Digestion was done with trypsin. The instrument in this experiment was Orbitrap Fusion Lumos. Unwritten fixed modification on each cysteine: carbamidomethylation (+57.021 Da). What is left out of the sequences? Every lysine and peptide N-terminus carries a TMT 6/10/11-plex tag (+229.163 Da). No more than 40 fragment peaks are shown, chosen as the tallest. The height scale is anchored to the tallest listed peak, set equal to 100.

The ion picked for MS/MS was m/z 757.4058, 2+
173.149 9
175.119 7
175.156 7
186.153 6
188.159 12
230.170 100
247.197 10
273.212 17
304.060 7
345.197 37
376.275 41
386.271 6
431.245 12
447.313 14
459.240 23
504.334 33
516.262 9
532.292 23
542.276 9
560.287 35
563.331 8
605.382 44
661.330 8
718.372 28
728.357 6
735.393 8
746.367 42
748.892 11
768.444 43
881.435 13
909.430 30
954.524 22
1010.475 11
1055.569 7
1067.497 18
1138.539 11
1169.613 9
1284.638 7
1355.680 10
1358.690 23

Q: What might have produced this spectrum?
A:
  DNTWYTGAK	near certain

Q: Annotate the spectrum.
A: 376.28 = y1 +K, 447.31 = y2 +A, 504.33 = y3 +G, 605.38 = y4 +T, 768.44 = y5 +Y, 954.52 = y6 +W, 1055.57 = y7 +T, 1169.61 = y8 +N, 345.20 = b1 +D, 459.24 = b2 +N, 560.29 = b3 +T, 746.37 = b4 +W, 909.43 = b5 +Y, 1010.48 = b6 +T, 1067.50 = b7 +G, 1138.54 = b8 +A, 542.28 = b3-H2O, 728.36 = b4-H2O, 431.25 = a2, 532.29 = a3, 718.37 = a4, 881.44 = a5, 748.89 = p-NH3^2+, 230.17 = intact tag

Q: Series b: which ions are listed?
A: b1, b2, b3, b4, b5, b6, b7 and b8.